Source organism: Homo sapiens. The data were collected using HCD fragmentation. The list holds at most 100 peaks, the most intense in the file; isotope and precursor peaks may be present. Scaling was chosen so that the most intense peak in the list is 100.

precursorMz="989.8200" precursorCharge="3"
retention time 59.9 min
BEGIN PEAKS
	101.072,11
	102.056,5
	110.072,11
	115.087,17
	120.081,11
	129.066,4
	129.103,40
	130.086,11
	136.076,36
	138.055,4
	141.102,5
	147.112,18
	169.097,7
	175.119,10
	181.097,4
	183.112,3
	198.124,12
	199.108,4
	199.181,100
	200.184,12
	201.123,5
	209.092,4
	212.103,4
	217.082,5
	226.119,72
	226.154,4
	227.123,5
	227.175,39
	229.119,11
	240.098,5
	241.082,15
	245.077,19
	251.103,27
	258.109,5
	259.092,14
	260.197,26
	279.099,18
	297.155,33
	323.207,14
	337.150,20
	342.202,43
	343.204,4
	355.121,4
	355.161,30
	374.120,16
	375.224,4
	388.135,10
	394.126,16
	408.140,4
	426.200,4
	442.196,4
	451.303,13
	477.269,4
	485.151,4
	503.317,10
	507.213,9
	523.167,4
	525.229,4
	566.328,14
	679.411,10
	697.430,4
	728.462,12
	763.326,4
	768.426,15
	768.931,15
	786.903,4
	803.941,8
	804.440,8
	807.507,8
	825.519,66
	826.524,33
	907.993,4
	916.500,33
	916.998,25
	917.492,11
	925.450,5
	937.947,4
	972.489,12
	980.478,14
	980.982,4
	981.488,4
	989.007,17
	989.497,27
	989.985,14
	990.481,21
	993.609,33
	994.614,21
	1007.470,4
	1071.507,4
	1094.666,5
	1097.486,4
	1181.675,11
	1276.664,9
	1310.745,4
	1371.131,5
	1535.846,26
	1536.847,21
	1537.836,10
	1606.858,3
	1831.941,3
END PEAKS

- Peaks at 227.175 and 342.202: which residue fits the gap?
  Between the peaks lies a gap of 115.027, matching aspartate (D), for which the residue mass is 115.027.

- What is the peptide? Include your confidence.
  LLDYDEEEEPQAPQESTPAPPKKDIK - near certain, 99%

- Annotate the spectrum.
  y1 at 147.112, y2 at 260.197, y3 at 375.224, y4 at 503.317, y6 at 728.462, y7 at 825.519, y9 at 993.609, y10 at 1094.666, y11 at 1181.675, y12 at 1310.745, y14 at 1535.846, y14²⁺ at 768.426, y15 at 1606.858, y15²⁺ at 803.941, y17²⁺ at 916.500, y24²⁺ at 1371.131, b2 at 227.175, b3 at 342.202, y1-H2O at 129.103, y1-NH3 at 130.086, y7-H2O at 807.507, y17-NH3²⁺ at 907.993, a2 at 199.181, int AP-CO at 141.102, int AP at 169.097, int TP-H2O at 181.097, int PQ-CO at 198.124, int TP at 199.108, int LD-CO at 201.123, int ES at 217.082, int PQ at 226.119, int PK at 226.154, int LD at 229.119, int QE-H2O at 240.098, int EE-H2O at 241.082, int DE at 245.077, int DY-CO at 251.103, int QE at 258.109, int EE at 259.092, int DY at 279.099, int PQA at 297.155, int PPK at 323.207, int EPQ-H2O at 337.150, int EPQ at 355.161, int DEE at 374.120, int EEE at 388.135, int DYD at 394.126, int YDE at 408.140, int EPQA at 426.200, int PQES at 442.196, int PPKK at 451.303, int DYDE at 523.167, int PPKKD at 566.328, int PPKKDI at 679.411, Imm-Q at 101.072, Imm-E at 102.056, Imm-Y at 136.076, a2+i at 200.184, int PQ+i at 227.123, b3+i at 343.204, y14²⁺+i at 768.931, y15²⁺+i at 804.440, y7+i at 826.524, y17²⁺+i at 916.998, y17²⁺+2i at 917.492, y9+i at 994.614, y14+i at 1536.847

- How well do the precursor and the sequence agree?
  m/z (calc) = 989.8205; error = -0.5 ppm.

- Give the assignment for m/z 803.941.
  m/z 803.941 corresponds to y15²⁺, i.e. the last 15 residues (APQESTPAPPKKDIK), charge 2+.